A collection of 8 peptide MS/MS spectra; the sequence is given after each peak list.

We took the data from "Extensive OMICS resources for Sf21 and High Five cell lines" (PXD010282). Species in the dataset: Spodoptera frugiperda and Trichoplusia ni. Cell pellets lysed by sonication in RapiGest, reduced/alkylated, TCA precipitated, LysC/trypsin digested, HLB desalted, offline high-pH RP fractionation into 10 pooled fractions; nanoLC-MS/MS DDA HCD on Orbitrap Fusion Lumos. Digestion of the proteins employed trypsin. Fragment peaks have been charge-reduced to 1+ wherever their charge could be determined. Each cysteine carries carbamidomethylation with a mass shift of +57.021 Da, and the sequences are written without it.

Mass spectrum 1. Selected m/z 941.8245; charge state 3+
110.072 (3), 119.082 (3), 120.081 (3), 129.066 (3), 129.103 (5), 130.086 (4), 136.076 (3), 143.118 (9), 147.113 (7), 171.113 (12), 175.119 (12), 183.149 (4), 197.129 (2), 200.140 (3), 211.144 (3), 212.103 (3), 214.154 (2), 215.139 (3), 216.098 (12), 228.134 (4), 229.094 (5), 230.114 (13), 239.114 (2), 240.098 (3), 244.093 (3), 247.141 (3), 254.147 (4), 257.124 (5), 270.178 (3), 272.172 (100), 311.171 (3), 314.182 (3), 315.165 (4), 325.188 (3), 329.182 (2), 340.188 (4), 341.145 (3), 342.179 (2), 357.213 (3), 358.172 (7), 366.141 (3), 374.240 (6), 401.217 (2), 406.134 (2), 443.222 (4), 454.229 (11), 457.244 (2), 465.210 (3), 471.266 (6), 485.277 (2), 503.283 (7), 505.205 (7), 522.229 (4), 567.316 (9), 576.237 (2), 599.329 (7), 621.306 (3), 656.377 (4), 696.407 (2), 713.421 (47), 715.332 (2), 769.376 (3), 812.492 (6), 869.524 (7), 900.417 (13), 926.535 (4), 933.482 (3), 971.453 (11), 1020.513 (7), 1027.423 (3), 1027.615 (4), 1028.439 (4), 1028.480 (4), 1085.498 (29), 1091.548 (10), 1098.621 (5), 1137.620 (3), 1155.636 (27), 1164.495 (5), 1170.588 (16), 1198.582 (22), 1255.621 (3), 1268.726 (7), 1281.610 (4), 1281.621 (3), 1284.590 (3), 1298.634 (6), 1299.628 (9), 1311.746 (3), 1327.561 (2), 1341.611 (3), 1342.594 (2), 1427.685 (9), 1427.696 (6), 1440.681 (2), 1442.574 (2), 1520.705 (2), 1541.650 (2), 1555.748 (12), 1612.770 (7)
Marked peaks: y6 713.421, b11 1085.498, y11 1155.636, b12 1198.582, a12 1170.588, b8 900.417, int. GAT 230.114, b15 1555.748, b9 971.453, int. PIEN 454.229, b13 1299.628, b14 1427.685, int. PIENI 567.316, y12 1268.726, y4 503.283, b5 599.329, int. TQQ 358.172, y1 147.113, b4 471.266, y3 374.240, y7 812.492, y1-H2O 129.103, y10 1098.621, int. PIE 340.188, y8 926.535, int. GGI 228.134, b10 1028.480, int. TNV 315.165, y1-NH3 130.086, int. GAT-H2O 212.103, b15-H2O(2+) 769.376, y11-H2O 1137.620, b13-H2O 1281.621, y6(2+) 357.213, int. NVP 311.171, int. GGIT 329.182, y4-H2O 485.277, int. NVQ 342.179
Best candidate: RTNVQDGEAGGITQQIGATNVPIENIK, 99%
Elemental formula: C118H199N37O43 | Cleavages seen: 18 of 26

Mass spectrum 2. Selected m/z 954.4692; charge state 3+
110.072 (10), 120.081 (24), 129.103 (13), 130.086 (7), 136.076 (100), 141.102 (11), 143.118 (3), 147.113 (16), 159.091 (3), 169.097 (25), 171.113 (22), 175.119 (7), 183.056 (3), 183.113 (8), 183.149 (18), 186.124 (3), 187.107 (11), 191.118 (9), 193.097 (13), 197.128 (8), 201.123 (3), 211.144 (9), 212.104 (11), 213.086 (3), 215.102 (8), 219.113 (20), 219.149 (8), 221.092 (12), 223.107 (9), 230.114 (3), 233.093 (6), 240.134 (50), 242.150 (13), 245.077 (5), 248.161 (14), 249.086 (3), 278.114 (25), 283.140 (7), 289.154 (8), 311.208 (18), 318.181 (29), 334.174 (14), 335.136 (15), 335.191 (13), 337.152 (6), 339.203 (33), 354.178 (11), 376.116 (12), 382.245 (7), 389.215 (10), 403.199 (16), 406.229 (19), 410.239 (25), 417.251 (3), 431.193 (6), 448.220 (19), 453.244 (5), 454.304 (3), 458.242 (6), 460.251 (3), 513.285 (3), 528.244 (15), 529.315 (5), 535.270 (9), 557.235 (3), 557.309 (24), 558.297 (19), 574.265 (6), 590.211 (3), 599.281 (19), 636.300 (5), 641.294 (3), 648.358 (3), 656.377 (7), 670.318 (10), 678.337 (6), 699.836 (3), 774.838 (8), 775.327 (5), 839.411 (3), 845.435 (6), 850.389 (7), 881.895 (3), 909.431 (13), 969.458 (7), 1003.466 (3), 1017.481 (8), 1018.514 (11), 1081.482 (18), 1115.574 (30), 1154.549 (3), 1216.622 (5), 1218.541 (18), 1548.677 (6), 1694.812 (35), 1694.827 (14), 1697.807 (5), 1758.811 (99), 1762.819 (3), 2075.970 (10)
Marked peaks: imm Y 136.076, y16 1758.811, int. PAA 240.134, y16-CH4SO 1694.812, int. PAAV 339.203, int. VAF 318.181, int. PAAVA 410.239, imm F 120.081, int. PAAVAF 557.309, b2 171.113, b6-NH3 599.281, y4 406.229, b4 448.220, y10 1081.482, y11 1218.541, y1 147.113, int. GYN 335.136, b5-NH3 528.244, b3 334.174, y2 248.161, int. AAV 242.150, y8 909.431, y3 335.191, y1-H2O 129.103, int. NPAA 354.178, y19 2075.970, b7-NH3 670.318, imm H 110.072, int. AVAF 389.215, y5 535.270, y14(2+) 774.838, y10-CH4SO 1017.481, y1-NH3 130.086, int. NPA 283.140, y8-CH4SO 845.435, b4-NH3 431.193, y14 1548.677, int. PISGWH 678.337, a2 143.118, y11-CH4SO 1154.549, y3-H2O(2+) 159.091, int. VAFV 417.251, y6 648.358
Best candidate: IGYNPAAVAFVPISGWHGDNM[Oxidation]LEASTK, 99%
Elemental formula: C129H193N33O39S | Cleavages seen: 15 of 26

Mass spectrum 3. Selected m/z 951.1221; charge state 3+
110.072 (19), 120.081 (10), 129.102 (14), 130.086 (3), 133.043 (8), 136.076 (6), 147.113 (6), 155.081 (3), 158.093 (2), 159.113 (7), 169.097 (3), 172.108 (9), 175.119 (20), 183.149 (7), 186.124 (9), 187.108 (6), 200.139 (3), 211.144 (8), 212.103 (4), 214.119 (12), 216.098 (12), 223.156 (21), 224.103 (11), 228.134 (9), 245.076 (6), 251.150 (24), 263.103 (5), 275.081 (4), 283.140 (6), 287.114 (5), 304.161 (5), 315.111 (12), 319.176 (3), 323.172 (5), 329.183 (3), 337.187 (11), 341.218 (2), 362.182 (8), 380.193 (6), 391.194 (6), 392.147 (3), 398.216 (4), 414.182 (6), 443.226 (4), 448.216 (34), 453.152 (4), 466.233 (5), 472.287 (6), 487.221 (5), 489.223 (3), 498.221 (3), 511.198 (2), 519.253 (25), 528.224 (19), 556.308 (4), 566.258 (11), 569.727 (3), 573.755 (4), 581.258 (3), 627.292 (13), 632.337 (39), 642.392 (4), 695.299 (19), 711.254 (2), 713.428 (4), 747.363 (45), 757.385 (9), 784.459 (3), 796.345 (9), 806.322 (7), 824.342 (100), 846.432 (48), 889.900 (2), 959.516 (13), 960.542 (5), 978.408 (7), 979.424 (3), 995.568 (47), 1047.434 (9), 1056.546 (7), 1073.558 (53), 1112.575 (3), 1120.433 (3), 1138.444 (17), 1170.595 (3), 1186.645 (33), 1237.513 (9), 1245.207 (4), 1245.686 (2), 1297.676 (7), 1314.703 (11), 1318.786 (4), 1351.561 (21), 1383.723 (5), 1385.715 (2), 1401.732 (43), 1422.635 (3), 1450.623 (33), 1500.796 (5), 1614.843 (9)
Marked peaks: b7 824.342, y10 1073.558, y8 846.432, y7 747.363, y13 1401.732, y6 632.337, y4 448.216, b13 1450.623, y11 1186.645, y5 519.253, b2 251.150, b12 1351.561, a2 223.156, y1 175.119, int. PGCVN 528.224, b6 695.299, imm H 110.072, b10 1138.444, int. PGCVNV 627.292, y9 959.516, y4-NH3(2+) 216.098, int. PGC 315.111, int. VN 214.119, b5 566.258, y12 1314.703, int. VN-CO 186.124, y15 1614.843, int. LN 228.134, b11 1237.513, a7 796.345, imm C(cam) 133.043, b3-H2O 362.182, y12-NH3 1297.676, int. VS-CO 159.113, b9 978.408, int. VS 187.108, int. PGCV 414.182, y3 391.194, b3 380.193, y2 304.161, y13-H2O 1383.723, y14 1500.796, int. SQLN 443.226, int. VS-H2O 169.097, b10(2+) 569.727, int. SQL 329.183, int. LN-CO 200.139, a13 1422.635, int. PG 155.081, b10-H2O 1120.433, y1-NH3 158.093, b16(2+) 889.900, int. LNL 341.218
Best candidate: HIEGEEEPGCVNVSQLNLVDLAGSER, 99%
Elemental formula: C118H191N35O45S | Cleavages seen: 22 of 25

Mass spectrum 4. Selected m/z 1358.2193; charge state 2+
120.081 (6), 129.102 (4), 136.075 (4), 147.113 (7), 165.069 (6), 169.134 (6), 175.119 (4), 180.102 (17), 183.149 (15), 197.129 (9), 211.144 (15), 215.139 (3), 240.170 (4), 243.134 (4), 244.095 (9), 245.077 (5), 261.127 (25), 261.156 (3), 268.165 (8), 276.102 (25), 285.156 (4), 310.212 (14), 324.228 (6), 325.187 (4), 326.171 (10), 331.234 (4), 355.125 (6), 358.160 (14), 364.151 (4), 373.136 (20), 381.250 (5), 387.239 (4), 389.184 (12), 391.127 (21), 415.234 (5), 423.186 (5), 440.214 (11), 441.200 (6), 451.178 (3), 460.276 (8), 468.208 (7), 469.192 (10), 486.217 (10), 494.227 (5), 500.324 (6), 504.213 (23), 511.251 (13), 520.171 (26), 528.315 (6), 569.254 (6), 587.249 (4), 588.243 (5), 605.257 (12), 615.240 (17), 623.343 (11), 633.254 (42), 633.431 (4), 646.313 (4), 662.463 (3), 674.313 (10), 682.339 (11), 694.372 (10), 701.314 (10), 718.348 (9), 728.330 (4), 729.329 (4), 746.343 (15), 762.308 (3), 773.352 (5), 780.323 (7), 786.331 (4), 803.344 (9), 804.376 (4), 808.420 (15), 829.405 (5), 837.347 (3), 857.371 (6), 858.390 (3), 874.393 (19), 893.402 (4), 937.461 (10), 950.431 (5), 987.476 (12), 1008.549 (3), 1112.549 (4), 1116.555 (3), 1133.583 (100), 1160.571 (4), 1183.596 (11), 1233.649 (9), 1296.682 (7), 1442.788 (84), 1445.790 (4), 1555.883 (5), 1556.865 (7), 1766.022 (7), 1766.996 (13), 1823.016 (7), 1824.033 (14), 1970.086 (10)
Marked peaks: y10 1133.583, y13 1442.788, b5 633.254, int. M[Oxidation]QDE 520.171, int. M[Oxidation]Q 276.102, b2 261.127, b4 504.213, int. M[Oxidation]QD 391.127, int. QDE 373.136, b5-H2O 615.240, b6 746.343, int. PI 211.144, y7 808.420, int. PI-CO 183.149, y17 iso1 1824.033, int. PIV 310.212, int. DEI 358.160, int. PVENA 511.251, b3 389.184, a5 605.257, b6-CH4SO 682.339, y5 623.343, b4-CH4SO 440.214, int. PVE 326.171, y18 1970.086, int. PVENAY 674.313, int. QDEI 486.217, y6 694.372, y8 937.461, a6 718.348, b2-CH4SO 197.129, int. GPI 268.165, y4 460.276, y17 1823.016, y16 1766.022, y1 147.113, int. PIL 324.228, imm F 120.081, b5-CH4SO 569.254, int. QDE-H2O 355.125, y14 1555.883, int. GPIL 381.250, int. IFGP 415.234, int. DE 245.077, b7-CH4SO 829.405, b8 950.431, b10 1160.571, y3 331.234, int. PILPIV 633.431, int. AYE 364.151, y1-H2O 129.102, b6-H2O 728.330, b7 893.402, imm Y 136.075, int. EI 243.134, b3-CH4SO 325.187, int. EI-CO 215.139, y10-NH3 1116.555
Best candidate: IM[Oxidation]QDEIFGPILPIVPVENAYEAIK, 99%
Elemental formula: C126H199N27O37S | Cleavages seen: 17 of 23

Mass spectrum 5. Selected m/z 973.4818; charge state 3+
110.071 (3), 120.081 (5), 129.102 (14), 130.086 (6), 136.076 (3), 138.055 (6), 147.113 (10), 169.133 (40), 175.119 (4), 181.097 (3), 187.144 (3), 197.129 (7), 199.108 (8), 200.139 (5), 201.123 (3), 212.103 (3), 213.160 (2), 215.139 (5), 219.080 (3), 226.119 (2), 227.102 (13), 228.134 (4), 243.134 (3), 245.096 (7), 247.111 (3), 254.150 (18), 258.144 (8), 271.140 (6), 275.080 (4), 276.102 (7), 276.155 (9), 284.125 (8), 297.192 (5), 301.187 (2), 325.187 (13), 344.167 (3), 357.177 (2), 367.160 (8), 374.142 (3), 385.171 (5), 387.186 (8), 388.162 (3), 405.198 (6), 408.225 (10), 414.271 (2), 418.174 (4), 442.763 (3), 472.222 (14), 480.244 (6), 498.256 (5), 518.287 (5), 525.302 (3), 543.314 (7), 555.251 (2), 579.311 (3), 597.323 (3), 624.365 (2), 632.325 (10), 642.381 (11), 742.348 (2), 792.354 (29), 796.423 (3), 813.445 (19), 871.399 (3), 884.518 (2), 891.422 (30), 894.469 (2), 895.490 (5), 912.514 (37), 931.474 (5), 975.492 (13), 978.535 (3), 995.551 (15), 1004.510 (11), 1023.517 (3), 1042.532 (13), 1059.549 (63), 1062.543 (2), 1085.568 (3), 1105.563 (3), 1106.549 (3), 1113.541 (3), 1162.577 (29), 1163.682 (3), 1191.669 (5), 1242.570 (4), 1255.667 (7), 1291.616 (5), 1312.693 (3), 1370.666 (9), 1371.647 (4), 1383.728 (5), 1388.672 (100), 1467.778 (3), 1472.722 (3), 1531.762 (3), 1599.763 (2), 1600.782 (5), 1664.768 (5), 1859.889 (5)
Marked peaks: y12 1388.672, b10 1059.549, int. PV-CO 169.133, b9 912.514, y7 891.422, y6 792.354, y10 1162.577, b8 813.445, int. PVG 254.150, b10-CH4SO 995.551, int. PVGAM[Oxidation] 472.222, y1-H2O 129.102, b10-NH3 1042.532, int. PE 227.102, int. PVGA 325.187, y8 1004.510, b6 642.381, y5 632.325, y1 147.113, y2 276.155, y12-H2O 1370.666, y2-H2O 258.144, int. PE-CO 199.108, int. PEG 284.125, y3-H2O 387.186, int. GAM[Oxidation] 276.102, b5 543.314, int. M[Oxidation]P 245.096, int. PV 197.129, b12 1255.667, int. VGN 271.140, y1-NH3 130.086, y3 405.198, b2 200.139, b14 1383.728, y11 1291.616, int. PEGT 385.171, y17 1859.889, int. TL 215.139, b12-CH4SO 1191.669, b9-NH3 895.490, int. PEGTI 498.256, y4 518.287, int. CN 275.080, int. GNVM[Oxidation] 418.174, int. NL 228.134, y12-NH3 1371.647, int. TL-CO 187.144, b13 1312.693, int. AM[Oxidation] 219.080, y9 1105.563, int. LE 243.134, int. PEGTIV 597.323, b5-H2O 525.302, int. CNL 388.162, b8-NH3 796.423, int. VM[Oxidation] 247.111, int. NLE 357.177, b3 301.187, b6-H2O 624.365, y15-CH4SO 1599.763, int. IV 213.160, a9 884.518, b4 414.271
Best candidate: KATLEVGNVM[Oxidation]PVGAM[Oxidation]PEGTIVCNLEEK, 99%
Elemental formula: C123H208N32O43S3 | Cleavages seen: 23 of 26 | Source protein: Large ribosomal subunit protein uL2 (RpL8, Q95V39)

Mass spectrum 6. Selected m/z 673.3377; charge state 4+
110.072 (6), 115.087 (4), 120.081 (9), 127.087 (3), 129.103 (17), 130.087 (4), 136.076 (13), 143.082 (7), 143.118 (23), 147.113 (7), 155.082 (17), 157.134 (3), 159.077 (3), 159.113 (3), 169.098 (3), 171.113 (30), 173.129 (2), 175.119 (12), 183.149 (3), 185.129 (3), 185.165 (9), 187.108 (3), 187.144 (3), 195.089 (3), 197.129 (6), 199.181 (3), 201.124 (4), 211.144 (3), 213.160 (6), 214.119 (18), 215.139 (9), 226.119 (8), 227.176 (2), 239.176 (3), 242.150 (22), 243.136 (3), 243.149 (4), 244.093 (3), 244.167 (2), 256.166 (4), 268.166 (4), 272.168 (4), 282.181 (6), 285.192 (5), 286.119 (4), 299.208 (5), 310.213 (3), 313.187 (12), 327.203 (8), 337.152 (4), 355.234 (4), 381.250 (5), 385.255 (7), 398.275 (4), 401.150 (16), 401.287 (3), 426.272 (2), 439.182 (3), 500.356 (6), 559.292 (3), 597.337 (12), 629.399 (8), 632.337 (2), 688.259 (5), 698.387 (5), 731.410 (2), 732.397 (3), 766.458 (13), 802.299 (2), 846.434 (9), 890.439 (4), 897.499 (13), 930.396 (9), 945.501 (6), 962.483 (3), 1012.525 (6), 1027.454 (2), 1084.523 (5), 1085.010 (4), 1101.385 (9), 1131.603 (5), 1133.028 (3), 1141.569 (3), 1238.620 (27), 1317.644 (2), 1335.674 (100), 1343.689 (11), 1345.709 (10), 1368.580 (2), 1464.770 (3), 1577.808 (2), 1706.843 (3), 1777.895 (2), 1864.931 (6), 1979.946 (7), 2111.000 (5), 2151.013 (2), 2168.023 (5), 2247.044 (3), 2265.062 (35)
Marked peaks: y11 1335.674, y20 2265.062, b2 171.113, y10 1238.620, a2 143.118, b3 242.150, int. AAA 214.119, int. PG 155.082, int. PGMD 401.150, y7 897.499, y6 766.458, b4 313.187, y1 175.119, int. VI-CO 185.165, int. AAAL 327.203, y5 629.399, int. AA 143.082, y17 1979.946, y4 500.356, imm H 110.072, y16 1864.931, y8 1012.525, int. VI 213.160, int. ALP 282.181, a4 285.192, y19 2168.023, y18 2111.000, int. AAL 256.166, int. AA-CO 115.087, a5 398.275, int. LPG 268.166, int. PG-CO 127.087, int. IL-CO 199.181, y20-H2O 2247.044, int. AL-CO 157.134, int. LP 211.144, int. EN 244.093, int. PPED 439.182, y9 1141.569, int. AL 185.129, int. SA 159.077, y20(2+) 1133.028, int. LP-CO 183.149, y14 1706.843, y3 401.287, b5 426.272, y13 1577.808, y15 1777.895, int. IL 227.176
Best candidate: VAAALPGMDSAENKPPEDMHEVILR, 99%
Elemental formula: C115H188N32O38S2 | Cleavages seen: 21 of 24

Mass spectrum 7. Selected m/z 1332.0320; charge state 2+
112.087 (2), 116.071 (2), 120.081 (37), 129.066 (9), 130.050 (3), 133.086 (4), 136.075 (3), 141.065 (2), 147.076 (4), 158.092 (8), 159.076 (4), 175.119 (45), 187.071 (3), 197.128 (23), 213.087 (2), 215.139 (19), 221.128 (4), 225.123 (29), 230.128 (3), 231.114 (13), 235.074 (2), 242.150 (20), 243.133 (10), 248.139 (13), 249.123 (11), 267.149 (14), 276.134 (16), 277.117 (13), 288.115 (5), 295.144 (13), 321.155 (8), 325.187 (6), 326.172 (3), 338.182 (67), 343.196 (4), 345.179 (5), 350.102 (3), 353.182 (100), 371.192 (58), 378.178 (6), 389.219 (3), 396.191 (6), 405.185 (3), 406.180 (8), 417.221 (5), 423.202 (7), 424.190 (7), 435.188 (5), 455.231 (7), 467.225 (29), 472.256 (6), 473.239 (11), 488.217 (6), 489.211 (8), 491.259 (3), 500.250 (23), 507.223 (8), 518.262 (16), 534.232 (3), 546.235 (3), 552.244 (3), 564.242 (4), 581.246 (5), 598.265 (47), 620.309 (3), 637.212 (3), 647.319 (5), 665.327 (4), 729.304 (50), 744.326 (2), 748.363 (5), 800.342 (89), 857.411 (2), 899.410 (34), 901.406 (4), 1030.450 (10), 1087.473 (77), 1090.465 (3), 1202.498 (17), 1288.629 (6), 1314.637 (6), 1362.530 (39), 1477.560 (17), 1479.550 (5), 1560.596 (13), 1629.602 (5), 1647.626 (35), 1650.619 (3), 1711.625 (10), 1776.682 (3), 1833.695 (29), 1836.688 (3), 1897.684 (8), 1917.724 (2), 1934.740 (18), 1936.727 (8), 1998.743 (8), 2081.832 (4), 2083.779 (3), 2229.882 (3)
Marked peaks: b3-H2O 353.182, y6 800.342, y9 1087.473, y2 338.182, b3 371.192, y5 729.304, y4 598.265, y1 175.119, y11 1362.530, imm F 120.081, y14-CH4SO 1647.626, y7 899.410, y16-CH4SO 1833.695, b2-H2O 225.123, y3 467.225, b4-H2O 500.250, int. LQ 242.150, a2 215.139, y17-CH4SO 1934.740, y12 1477.560, y10 1202.498, b4 518.262, int. QF 276.134, int. FF-CO 267.149, int. FF 295.144, y13-CH4SO 1560.596, int. MV 231.114, int. QF-CO 248.139, int. FT 249.123, y14 1711.625, b2 243.133, y8 1030.450, y2-NH3 321.155, y16 1897.684, y1-NH3 158.092, y17 1998.743, int. QFF 423.202, int. FFT-H2O 378.178, int. FFT 396.191, b6-H2O 748.363, int. FTGE 435.188, b5-H2O 647.319, a3 343.196, int. FT-CO 221.128, b5 665.327, int. TG 159.076, int. LQF 389.219, int. GE 187.071, imm Y 136.075, int. SM[Oxidation]D 350.102, imm R-NH3 112.087, int. SM[Oxidation] 235.074, b17-NH3 1917.724, int. TG-H2O 141.065
Best candidate: ELQFFTGESM[Oxidation]DCDGMVAMMEYR, 99%
Elemental formula: C111H167N27O39S5 | Cleavages seen: 18 of 21

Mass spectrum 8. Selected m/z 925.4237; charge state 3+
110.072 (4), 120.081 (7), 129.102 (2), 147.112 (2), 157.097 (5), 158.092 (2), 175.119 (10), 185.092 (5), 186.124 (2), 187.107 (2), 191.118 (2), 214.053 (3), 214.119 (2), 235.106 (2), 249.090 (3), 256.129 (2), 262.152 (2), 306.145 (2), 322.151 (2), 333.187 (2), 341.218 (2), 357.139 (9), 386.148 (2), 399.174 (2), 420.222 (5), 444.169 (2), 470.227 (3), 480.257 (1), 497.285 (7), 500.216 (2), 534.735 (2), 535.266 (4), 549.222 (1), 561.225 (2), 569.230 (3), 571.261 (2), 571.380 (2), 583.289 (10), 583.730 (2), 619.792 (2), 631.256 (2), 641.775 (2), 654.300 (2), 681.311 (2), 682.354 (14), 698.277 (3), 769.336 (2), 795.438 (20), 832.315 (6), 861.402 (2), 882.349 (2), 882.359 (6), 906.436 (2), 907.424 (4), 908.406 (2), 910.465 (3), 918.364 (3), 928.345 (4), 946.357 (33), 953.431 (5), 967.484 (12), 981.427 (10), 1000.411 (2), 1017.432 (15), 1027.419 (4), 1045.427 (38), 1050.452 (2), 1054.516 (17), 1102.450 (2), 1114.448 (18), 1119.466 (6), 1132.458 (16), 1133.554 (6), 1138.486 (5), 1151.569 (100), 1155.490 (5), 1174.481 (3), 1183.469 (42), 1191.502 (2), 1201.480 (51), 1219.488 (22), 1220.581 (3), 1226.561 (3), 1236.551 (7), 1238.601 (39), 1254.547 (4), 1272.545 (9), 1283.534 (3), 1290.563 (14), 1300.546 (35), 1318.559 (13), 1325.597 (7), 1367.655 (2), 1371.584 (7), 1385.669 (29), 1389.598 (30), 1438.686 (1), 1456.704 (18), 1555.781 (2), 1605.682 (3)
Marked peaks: y11 1151.569, b11-H2O 1201.480, y12 1238.601, b9 1045.427, b12-H2O 1300.546, b8 946.357, b13 1389.598, y13 1385.669, b11 1219.488, y7 795.438, b10-H2O 1114.448, y14 1456.704, y10 1054.516, b10 1132.458, a9 1017.432, a12 1290.563, y6 682.354, b12 1318.559, y9 967.484, y1 175.119, y5 583.289, b9-CH4SO 981.427, int. PSGD 357.139, b13-H2O 1371.584, imm F 120.081, b13-CH4SO 1325.597, b8-CH4SO 882.359, b7 832.315, y11-H2O 1133.554, b2-CH4SO 185.092, y4 420.222, b11-CH4SO 1155.490, imm H 110.072, b9-H2O 1027.419, b8-H2O 928.345, b2 249.090, y12-H2O 1220.581, a8 918.364, b15-H2O 1605.682, y8 910.465, int. PSGDI 470.227, y13-H2O 1367.655, b3-CH4SO 322.151, int. FS 235.106, y18-NH3(2+) 906.436, y15 1555.781, int. AFS 306.145, y3 333.187, int. NV 214.119, b3 386.148, int. NV-CO 186.124, b6-CH4SO 631.256, int. VS 187.107, y1-NH3 158.092, a11 1191.502, y2 262.152, y14-H2O 1438.686
Best candidate: TM[Oxidation]HGHDHNVSSVAFSPSGDIVYSASR, 99%
Elemental formula: C117H176N36O41S | Cleavages seen: 21 of 25